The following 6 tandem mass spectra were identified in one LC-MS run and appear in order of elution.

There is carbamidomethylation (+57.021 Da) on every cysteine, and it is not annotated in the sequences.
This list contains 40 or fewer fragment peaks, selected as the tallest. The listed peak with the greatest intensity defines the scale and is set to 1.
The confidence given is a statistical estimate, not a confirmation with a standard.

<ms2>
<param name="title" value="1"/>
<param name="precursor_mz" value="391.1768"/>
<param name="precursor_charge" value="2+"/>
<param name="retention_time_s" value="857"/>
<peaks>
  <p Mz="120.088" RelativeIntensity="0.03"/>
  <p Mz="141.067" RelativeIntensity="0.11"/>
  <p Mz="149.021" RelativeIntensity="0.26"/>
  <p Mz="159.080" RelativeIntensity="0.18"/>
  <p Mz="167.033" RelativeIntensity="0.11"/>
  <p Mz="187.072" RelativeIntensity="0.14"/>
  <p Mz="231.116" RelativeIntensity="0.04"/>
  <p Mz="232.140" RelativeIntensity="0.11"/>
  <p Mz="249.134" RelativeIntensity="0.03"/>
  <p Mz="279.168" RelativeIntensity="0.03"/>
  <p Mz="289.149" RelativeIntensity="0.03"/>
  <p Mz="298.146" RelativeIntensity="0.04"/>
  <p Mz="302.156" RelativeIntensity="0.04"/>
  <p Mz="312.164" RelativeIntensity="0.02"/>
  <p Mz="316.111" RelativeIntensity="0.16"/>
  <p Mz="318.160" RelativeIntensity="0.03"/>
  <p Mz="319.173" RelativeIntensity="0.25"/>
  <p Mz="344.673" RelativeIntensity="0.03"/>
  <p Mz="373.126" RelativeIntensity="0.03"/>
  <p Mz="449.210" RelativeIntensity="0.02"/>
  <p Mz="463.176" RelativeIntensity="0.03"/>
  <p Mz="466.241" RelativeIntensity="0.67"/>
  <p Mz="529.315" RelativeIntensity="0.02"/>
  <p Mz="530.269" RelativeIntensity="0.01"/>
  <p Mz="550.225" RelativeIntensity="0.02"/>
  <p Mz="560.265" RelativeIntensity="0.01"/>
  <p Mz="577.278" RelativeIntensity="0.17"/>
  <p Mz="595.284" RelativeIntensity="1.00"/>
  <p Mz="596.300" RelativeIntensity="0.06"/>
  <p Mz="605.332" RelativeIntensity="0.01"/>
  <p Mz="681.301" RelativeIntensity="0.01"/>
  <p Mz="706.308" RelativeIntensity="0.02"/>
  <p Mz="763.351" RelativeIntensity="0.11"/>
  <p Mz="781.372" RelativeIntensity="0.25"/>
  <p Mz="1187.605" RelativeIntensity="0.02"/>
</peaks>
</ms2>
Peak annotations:
b2	187.072
y2	232.140
y5 2+	298.146
b3	316.111
y3	319.173
y4-NH3	449.210
y4	466.241
y5-H2O	577.278
y5	595.284
y6-H2O	706.308
Best match: GEEFSGR
Estimated probability: 0.99
Elemental formula: C32H48N10O13
Error: -1.5 ppm
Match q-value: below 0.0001

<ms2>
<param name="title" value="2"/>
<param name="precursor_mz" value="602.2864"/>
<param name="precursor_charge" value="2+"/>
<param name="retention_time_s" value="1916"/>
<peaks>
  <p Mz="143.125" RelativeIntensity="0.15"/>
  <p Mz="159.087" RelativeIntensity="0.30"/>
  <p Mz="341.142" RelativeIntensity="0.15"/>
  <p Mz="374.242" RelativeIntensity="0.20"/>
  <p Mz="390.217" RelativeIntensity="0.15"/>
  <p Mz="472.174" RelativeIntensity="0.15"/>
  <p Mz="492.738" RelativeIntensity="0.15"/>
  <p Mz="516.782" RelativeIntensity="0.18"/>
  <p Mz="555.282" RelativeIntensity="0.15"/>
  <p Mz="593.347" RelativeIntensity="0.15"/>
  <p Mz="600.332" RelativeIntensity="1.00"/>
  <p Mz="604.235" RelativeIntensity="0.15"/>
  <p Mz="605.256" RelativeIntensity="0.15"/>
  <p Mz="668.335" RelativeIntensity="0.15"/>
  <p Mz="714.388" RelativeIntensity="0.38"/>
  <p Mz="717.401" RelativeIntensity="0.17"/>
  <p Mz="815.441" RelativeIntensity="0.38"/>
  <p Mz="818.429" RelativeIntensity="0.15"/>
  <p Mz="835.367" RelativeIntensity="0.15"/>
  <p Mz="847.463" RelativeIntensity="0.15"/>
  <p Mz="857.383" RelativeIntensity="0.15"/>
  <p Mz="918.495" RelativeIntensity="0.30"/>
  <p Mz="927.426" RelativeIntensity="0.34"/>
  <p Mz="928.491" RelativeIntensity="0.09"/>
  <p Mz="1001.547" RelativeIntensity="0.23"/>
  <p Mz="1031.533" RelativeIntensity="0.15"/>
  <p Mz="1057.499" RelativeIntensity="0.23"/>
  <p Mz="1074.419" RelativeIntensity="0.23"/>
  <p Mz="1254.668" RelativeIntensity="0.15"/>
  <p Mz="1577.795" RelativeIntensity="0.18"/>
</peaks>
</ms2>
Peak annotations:
y3	374.242
b4-H2O	472.174
y8-NH3 2+	492.738
y5	600.332
b5	604.235
y6	714.388
y7	815.441
Best match: SDWTNPEINK
Estimated probability: 0.90
Elemental formula: C52H78N14O19
Error: +1.2 ppm
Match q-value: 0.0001

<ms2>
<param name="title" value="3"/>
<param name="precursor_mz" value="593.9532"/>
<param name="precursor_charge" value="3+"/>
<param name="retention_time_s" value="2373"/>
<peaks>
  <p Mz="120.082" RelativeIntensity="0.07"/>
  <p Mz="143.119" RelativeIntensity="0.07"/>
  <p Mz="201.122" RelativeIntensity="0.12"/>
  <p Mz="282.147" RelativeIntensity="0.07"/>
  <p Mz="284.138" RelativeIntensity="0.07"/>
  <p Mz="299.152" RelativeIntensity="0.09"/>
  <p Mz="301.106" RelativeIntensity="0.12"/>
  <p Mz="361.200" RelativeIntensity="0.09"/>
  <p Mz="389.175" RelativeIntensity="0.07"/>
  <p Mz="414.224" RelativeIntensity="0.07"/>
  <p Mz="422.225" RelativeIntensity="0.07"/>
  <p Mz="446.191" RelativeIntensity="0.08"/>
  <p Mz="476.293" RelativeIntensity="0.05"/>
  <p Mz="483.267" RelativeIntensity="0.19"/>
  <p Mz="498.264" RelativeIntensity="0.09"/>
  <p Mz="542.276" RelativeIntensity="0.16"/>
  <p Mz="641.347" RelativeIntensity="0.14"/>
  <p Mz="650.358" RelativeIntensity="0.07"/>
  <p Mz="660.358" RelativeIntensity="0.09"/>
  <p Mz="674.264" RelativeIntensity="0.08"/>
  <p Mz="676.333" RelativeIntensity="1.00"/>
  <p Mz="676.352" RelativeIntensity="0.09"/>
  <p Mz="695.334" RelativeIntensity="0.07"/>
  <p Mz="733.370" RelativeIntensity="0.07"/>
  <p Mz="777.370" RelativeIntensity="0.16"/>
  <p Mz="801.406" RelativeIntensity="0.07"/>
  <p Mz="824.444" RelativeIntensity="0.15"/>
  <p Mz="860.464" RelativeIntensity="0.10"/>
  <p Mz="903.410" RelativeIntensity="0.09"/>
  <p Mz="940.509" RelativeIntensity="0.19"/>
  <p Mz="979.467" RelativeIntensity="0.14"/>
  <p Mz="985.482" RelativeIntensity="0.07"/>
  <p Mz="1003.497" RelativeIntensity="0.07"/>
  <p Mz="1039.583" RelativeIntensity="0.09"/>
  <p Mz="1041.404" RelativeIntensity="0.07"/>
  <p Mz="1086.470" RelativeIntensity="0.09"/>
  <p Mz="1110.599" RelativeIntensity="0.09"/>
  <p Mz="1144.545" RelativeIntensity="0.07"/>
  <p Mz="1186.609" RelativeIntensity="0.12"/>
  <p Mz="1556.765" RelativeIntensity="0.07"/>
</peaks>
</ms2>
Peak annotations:
b3	414.224
b4	542.276
b5	641.347
y5	676.333
y6	777.370
y8	979.467
b8-H2O	985.482
Best match: YHIQVCTTTPCMLR
Estimated probability: 0.90
Elemental formula: C75H122N22O22S3
Error: +6.3 ppm
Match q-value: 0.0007

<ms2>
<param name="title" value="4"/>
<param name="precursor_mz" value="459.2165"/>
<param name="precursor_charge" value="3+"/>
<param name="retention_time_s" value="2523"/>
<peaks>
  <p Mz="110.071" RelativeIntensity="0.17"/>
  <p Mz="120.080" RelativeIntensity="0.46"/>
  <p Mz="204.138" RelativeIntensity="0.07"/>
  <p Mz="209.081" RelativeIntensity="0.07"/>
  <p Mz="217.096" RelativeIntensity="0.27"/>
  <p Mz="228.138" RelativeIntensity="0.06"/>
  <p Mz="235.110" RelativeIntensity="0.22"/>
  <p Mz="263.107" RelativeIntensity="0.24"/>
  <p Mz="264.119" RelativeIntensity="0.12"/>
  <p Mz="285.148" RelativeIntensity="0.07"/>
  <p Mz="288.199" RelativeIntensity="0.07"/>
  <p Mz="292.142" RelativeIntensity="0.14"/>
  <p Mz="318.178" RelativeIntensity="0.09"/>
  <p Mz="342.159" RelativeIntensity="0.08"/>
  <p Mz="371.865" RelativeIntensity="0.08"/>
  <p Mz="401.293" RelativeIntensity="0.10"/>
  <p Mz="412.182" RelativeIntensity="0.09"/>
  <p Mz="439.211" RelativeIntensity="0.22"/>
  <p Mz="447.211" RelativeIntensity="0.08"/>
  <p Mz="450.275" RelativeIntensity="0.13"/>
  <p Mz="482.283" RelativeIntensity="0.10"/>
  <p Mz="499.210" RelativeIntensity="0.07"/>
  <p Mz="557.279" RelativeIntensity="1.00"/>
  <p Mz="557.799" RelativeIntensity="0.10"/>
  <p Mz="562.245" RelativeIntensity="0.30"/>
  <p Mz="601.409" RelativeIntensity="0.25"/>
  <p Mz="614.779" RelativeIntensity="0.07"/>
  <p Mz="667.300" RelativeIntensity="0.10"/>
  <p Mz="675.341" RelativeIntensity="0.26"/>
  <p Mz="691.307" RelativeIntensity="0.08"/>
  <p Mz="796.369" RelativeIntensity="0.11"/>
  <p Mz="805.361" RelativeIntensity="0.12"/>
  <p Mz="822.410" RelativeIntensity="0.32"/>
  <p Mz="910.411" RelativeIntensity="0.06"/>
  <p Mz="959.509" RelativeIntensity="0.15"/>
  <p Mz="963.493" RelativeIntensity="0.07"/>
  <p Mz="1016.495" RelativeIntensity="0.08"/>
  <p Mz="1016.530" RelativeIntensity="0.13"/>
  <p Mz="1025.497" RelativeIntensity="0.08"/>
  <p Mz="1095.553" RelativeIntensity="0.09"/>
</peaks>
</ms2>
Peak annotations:
H immonium	110.071
F immonium	120.080
y2	204.138
a2	235.110
b2	263.107
y3	318.178
b6-H2O 2+	342.159
y10 2+	557.279
y6	675.341
y7	822.410
y9	1016.495
y10-H2O	1095.553
Best match: FDPGHFLDENGK
Estimated probability: 0.99
Elemental formula: C62H86N16O20
Error: +5.3 ppm
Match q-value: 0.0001

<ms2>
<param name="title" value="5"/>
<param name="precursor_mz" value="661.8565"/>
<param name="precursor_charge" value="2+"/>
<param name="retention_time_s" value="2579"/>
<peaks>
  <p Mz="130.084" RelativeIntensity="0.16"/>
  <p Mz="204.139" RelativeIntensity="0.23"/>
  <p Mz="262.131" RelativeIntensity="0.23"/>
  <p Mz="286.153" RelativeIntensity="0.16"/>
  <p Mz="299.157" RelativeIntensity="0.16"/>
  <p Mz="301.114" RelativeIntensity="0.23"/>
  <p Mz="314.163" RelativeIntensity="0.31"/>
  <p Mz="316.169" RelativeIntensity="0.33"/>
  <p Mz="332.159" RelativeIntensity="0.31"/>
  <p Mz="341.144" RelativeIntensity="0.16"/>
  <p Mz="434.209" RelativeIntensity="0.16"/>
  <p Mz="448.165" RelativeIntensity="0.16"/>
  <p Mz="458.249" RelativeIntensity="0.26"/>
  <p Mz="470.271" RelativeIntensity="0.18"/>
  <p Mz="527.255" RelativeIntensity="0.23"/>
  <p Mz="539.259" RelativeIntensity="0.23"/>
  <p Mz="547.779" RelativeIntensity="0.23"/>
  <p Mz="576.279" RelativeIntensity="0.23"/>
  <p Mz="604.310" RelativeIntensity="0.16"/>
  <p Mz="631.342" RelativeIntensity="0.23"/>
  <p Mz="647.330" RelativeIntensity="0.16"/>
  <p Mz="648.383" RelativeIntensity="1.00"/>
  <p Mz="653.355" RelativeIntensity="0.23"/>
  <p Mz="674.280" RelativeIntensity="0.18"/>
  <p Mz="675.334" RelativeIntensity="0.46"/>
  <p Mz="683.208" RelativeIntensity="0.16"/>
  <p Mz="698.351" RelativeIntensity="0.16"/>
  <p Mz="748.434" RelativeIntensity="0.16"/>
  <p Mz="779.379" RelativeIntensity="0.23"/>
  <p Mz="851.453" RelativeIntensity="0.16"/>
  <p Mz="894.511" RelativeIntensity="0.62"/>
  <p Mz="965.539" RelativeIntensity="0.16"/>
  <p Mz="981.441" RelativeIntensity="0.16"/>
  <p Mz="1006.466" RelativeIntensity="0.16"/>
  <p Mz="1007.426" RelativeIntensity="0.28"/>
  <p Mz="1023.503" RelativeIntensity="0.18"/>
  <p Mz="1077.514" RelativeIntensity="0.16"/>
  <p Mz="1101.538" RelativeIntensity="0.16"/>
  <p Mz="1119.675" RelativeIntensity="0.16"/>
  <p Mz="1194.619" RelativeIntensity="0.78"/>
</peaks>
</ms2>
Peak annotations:
y1-NH3	130.084
int(NDA)	301.114
int(PFS)	332.159
b3-NH3	341.144
b5	576.279
y6-NH3	631.342
y6	648.383
precursor-NH3 2+	653.355
b6	675.334
y8	894.511
y9	965.539
y11	1194.619
Best match: KNDAFVPFSIGK
Estimated probability: 0.90
Elemental formula: C62H95N15O17
Error: -3.5 ppm
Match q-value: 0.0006

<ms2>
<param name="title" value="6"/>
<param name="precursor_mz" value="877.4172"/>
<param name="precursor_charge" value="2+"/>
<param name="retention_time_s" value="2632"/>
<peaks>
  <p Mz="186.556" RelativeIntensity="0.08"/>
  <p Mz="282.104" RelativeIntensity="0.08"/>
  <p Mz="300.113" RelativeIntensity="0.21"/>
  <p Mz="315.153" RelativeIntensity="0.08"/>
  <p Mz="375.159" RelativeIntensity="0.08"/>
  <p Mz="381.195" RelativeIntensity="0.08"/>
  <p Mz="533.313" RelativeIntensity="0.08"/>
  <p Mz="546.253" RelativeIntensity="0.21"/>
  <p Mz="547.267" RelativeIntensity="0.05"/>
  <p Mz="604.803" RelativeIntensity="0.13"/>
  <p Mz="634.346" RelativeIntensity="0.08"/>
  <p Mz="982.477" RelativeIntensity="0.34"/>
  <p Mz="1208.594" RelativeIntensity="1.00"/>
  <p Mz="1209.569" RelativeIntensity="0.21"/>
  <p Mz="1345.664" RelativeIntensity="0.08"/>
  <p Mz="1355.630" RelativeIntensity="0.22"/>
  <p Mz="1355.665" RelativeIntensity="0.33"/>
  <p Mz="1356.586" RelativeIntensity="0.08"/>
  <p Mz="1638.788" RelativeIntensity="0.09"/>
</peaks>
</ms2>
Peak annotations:
b3-H2O	282.104
b3	300.113
b5	546.253
y9-H2O 2+	547.267
y10 2+	604.803
y8	982.477
y10	1208.594
y11	1355.665
y14	1638.788
Best match: DPSVFPEPNSFQPHR
Estimated probability: 0.90
Elemental formula: C79H112N22O24
Error: -1.2 ppm
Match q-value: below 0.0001

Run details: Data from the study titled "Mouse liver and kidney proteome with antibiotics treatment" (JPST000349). Species of origin: Mus musculus. Digest: trypsin. The mass spectrometer was TripleTOF 5600.